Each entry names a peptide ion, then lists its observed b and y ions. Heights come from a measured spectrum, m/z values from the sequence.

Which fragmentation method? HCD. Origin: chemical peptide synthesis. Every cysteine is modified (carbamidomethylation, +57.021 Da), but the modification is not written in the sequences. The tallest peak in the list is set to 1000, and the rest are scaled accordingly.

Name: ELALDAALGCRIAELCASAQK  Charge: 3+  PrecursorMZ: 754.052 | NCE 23
1) (147.113) 28 (y1)
2) (243.134) 214 (b2)
3) (275.171) 17 (y2)
4) (314.171) 191 (b3)
5) (332.658) 13 (y6 2+)
6) (346.208) 26 (y3)
7) (389.200) 22 (y7 2+)
8) (427.255) 48 (b4)
9) (433.241) 37 (y4)
10) (489.240) 9 (y9 2+)
11) (504.278) 39 (y5)
12) (542.282) 37 (b5)
13) (585.800) 31 (b11 2+)
14) (613.319) 35 (b6)
15) (623.832) 37 (y11 2+)
16) (642.342) 25 (b12 2+)
17) (664.308) 96 (y6)
18) (677.861) 16 (b13 2+)
19) (684.356) 64 (b7)
20) (703.848) 100 (y12 2+)
21) (732.358) 616 (y13 2+)
22) (742.382) 67 (b14 2+)
23) (777.392) 67 (y7)
24) (788.900) 419 (y14 2+)
25) (797.440) 42 (b8)
26) (824.419) 454 (y15 2+)
27) (854.462) 10 (b9)
28) (859.937) 515 (y16 2+)
29) (878.940) 12 (b16 2+)
30) (906.435) 72 (y8)
31) (917.451) 1000 (y17 2+)
32) (957.974) 7 (b18 2+)
33) (973.993) 386 (y18 2+)
34) (977.472) 83 (y9)
35) (1009.512) 625 (y19 2+)
36) (1057.522) 19 (b20 2+)
37) (1066.054) 14 (y20 2+)
38) (1090.556) 20 (y10)
39) (1170.594) 9 (b11)

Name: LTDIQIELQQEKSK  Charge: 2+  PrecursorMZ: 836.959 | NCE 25
1) (215.139) 93 (b2)
2) (234.145) 253 (y2)
3) (330.166) 495 (b3)
4) (362.240) 138 (y3)
5) (443.250) 349 (b4)
6) (571.309) 436 (b5)
7) (615.838) 260 (y10 2+)
8) (619.341) 93 (y5)
9) (672.380) 576 (y11 2+)
10) (684.393) 241 (b6)
11) (729.894) 739 (y12 2+)
12) (747.400) 346 (y6)
13) (780.417) 298 (y13 2+)
14) (813.435) 133 (b7)
15) (860.484) 321 (y7)
16) (989.526) 1000 (y8)
17) (1054.578) 96 (b9)
18) (1102.610) 912 (y9)
19) (1230.669) 661 (y10)

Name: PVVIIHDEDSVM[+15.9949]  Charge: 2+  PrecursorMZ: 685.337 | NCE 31
1) (166.053) 1000 (y1)
2) (197.128) 344 (b2)
3) (265.122) 178 (y2)
4) (296.197) 231 (b3)
5) (352.154) 29 (y3)
6) (387.729) 7 (b7 2+)
7) (409.281) 145 (b4)
8) (452.250) 12 (b8 2+)
9) (467.181) 12 (y4)
10) (509.764) 72 (b9 2+)
11) (522.365) 63 (b5)
12) (537.742) 2 (y9 2+)
13) (553.280) 133 (b10 2+)
14) (596.223) 5 (y5)
15) (602.814) 7 (b11 2+)
16) (659.424) 76 (b6)
17) (711.250) 6 (y6)
18) (774.451) 47 (b7)
19) (848.309) 53 (y7)
20) (903.493) 39 (b8)
21) (961.393) 46 (y8)
22) (1018.520) 102 (b9)
23) (1074.477) 59 (y9)
24) (1105.552) 175 (b10)
25) (1173.546) 121 (y10)
26) (1204.621) 72 (b11)
27) (1272.614) 17 (y11)

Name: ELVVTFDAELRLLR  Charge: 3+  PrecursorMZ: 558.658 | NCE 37
1) (175.119) 306 (y1)
2) (243.134) 266 (b2)
3) (288.203) 26 (y2)
4) (335.740) 169 (y5 2+)
5) (342.202) 52 (b3)
6) (400.261) 14 (y6 2+)
7) (401.287) 58 (y3)
8) (435.780) 668 (y7 2+)
9) (493.293) 93 (y8 2+)
10) (566.827) 337 (y9 2+)
11) (617.351) 1000 (y10 2+)
12) (666.885) 667 (y11 2+)
13) (670.472) 28 (y5)
14) (716.420) 418 (y12 2+)
15) (772.962) 19 (y13 2+)
16) (799.515) 11 (y6)
17) (870.552) 19 (y7)
18) (985.579) 20 (y8)
19) (1132.647) 10 (y9)
20) (1233.695) 20 (y10)

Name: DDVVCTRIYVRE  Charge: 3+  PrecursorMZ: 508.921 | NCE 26
1) (148.060) 60 (y1)
2) (231.061) 152 (b2)
3) (330.130) 97 (b3)
4) (403.230) 8 (y3)
5) (418.243) 12 (y6 2+)
6) (429.198) 15 (b4)
7) (468.767) 52 (y7 2+)
8) (548.782) 468 (y8 2+)
9) (566.293) 15 (y4)
10) (598.316) 1000 (y9 2+)
11) (647.850) 532 (y10 2+)
12) (679.377) 8 (y5)
13) (705.364) 38 (y11 2+)

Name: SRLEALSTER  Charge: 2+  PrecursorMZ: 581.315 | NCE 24
1) (175.119) 1000 (y1)
2) (244.140) 222 (b2)
3) (304.162) 41 (y2)
4) (357.224) 31 (b3)
5) (405.209) 36 (y3)
6) (486.267) 318 (b4)
7) (492.241) 133 (y4)
8) (557.304) 73 (b5)
9) (605.325) 176 (y5)
10) (670.388) 186 (b6)
11) (676.362) 474 (y6)
12) (757.420) 81 (b7)
13) (805.405) 144 (y7)
14) (858.468) 82 (b8)
15) (918.489) 399 (y8)
16) (987.511) 595 (b9)

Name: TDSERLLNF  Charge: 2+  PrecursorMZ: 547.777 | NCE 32
1) (166.086) 1000 (y1)
2) (217.082) 448 (b2)
3) (280.129) 236 (y2)
4) (295.132) 54 (b5 2+)
5) (304.114) 20 (b3)
6) (408.217) 29 (b7 2+)
7) (589.258) 225 (b5)
8) (662.398) 77 (y5)
9) (702.342) 323 (b6)
10) (791.441) 118 (y6)
11) (815.426) 625 (b7)
12) (878.473) 986 (y7)
13) (929.469) 504 (b8)
14) (993.500) 259 (y8)

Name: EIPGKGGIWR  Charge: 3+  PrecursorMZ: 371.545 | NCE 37
1) (175.119) 881 (y1)
2) (237.645) 14 (y3 2+)
3) (243.134) 117 (b2)
4) (266.156) 15 (y4 2+)
5) (358.714) 41 (y6 2+)
6) (361.198) 359 (y2)
7) (387.224) 60 (y7 2+)
8) (435.751) 35 (y8 2+)
9) (474.282) 42 (y3)
10) (531.304) 152 (y4)
11) (588.325) 1000 (y5)
12) (716.420) 136 (y6)
13) (773.442) 411 (y7)

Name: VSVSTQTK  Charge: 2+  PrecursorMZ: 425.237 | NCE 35
1) (147.113) 855 (y1)
2) (187.108) 727 (b2)
3) (248.160) 497 (y2)
4) (376.219) 213 (y3)
5) (477.267) 286 (y4)
6) (564.299) 1000 (y5)
7) (663.367) 605 (y6)
8) (750.399) 960 (y7)

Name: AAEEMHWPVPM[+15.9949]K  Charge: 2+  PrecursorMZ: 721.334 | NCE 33
1) (143.081) 101 (b2)
2) (147.113) 159 (y1)
3) (272.124) 73 (b3)
4) (294.148) 146 (y2)
5) (391.201) 1000 (y3)
6) (401.167) 80 (b4)
7) (476.703) 19 (b8 2+)
8) (490.269) 25 (y4)
9) (526.237) 14 (b9 2+)
10) (532.207) 46 (b5)
11) (587.322) 149 (y5)
12) (650.297) 35 (y10 2+)
13) (669.266) 322 (b6)
14) (773.401) 104 (y6)
15) (855.345) 451 (b7)
16) (910.460) 68 (y7)
17) (952.398) 123 (b8)
18) (1041.501) 27 (y8)
19) (1051.467) 391 (b9)
20) (1295.555) 20 (b11)
21) (1299.586) 21 (y10)

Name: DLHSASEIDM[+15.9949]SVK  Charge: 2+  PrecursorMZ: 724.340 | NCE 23
1) (147.113) 131 (y1)
2) (366.177) 429 (b3)
3) (453.209) 168 (b4)
4) (480.249) 75 (y4)
5) (524.246) 124 (b5)
6) (595.276) 63 (y5)
7) (610.285) 1000 (y11 2+)
8) (611.278) 65 (b6)
9) (666.827) 269 (y12 2+)
10) (708.360) 81 (y6)
11) (837.402) 46 (y7)
12) (853.405) 34 (b8)
13) (924.434) 214 (y8)
14) (968.432) 87 (b9)
15) (995.471) 186 (y9)
16) (1082.503) 362 (y10)

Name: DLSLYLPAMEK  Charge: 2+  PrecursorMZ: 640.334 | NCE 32
1) (147.113) 36 (y1)
2) (229.118) 408 (b2)
3) (276.155) 52 (y2)
4) (316.150) 288 (b3)
5) (407.196) 101 (y3)
6) (426.220) 3 (y7 2+)
7) (429.234) 34 (b4)
8) (478.233) 42 (y4)
9) (482.762) 3 (y8 2+)
10) (575.286) 1000 (y5)
11) (592.298) 31 (b5)
12) (688.370) 376 (y6)
13) (851.433) 558 (y7)
14) (964.517) 138 (y8)
15) (1051.549) 280 (y9)

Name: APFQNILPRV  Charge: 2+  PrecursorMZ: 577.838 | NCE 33
1) (118.086) 10 (y1)
2) (169.097) 370 (b2)
3) (274.187) 52 (y2)
4) (316.166) 117 (b3)
5) (371.240) 659 (y3)
6) (420.259) 21 (y7 2+)
7) (444.224) 105 (b4)
8) (484.324) 625 (y4)
9) (493.793) 39 (y8 2+)
10) (542.319) 421 (y9 2+)
11) (558.267) 65 (b5)
12) (597.408) 347 (y5)
13) (671.351) 66 (b6)
14) (711.451) 976 (y6)
15) (784.435) 37 (b7)
16) (839.510) 1000 (y7)
17) (986.578) 964 (y8)
18) (1083.631) 85 (y9)